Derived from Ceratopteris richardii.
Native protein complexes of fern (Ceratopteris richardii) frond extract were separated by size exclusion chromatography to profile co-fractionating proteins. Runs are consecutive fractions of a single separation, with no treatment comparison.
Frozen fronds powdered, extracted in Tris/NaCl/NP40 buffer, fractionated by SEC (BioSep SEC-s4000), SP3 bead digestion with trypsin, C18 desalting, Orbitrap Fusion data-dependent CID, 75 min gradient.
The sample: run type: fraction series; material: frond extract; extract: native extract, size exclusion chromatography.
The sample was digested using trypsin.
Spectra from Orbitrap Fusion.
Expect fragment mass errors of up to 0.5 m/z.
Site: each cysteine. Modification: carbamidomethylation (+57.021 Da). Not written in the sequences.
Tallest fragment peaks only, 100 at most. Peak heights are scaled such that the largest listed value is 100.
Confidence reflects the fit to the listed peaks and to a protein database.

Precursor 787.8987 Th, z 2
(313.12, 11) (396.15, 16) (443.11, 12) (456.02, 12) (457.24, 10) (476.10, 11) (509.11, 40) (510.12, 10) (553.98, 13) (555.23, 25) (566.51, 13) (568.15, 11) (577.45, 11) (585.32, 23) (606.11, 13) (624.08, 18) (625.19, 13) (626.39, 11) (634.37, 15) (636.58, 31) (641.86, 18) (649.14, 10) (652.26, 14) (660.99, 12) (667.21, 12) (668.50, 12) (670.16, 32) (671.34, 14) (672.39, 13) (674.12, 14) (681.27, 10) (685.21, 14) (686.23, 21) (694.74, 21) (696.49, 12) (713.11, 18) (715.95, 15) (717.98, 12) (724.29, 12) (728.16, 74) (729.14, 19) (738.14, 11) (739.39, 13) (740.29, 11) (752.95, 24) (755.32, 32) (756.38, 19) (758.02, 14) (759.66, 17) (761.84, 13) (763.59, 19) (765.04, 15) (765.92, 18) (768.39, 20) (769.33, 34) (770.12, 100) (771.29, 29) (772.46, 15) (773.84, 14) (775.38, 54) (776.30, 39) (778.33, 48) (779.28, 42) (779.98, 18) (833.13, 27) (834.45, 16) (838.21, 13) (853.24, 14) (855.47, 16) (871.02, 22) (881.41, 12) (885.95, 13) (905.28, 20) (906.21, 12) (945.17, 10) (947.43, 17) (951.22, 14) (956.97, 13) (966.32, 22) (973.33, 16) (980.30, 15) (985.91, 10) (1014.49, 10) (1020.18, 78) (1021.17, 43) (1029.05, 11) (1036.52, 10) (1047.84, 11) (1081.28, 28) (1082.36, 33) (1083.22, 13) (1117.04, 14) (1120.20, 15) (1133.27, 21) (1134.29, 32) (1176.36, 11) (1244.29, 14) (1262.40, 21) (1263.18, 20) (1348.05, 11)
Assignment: VGGVEIDIPAMM[Oxidation]AQK (75%); alternatively VGGVEIDIPAM[Oxidation]MAQK (20%)
From protein: Dihydrolipoyl dehydrogenase (KP509_15G030200, A0A8T2T6V8)
Precursor neutral mass: 1573.783 Da
Identified fragments under the best match: b(4) (313.12); y(4)-NH3 (476.10); b(6) (555.23); y(5)-H2O (606.11); y(5) (624.08); b(7)-H2O (652.26); b(7) (670.16); b(7) 13C (671.34); y(8) (905.28); y(8) 13C (906.21); b(10) (951.22); y(9) (1020.18); y(9) 13C (1021.17); b(11) (1082.36); b(11) 13C (1083.22); y(10) (1133.27); y(11) (1262.40)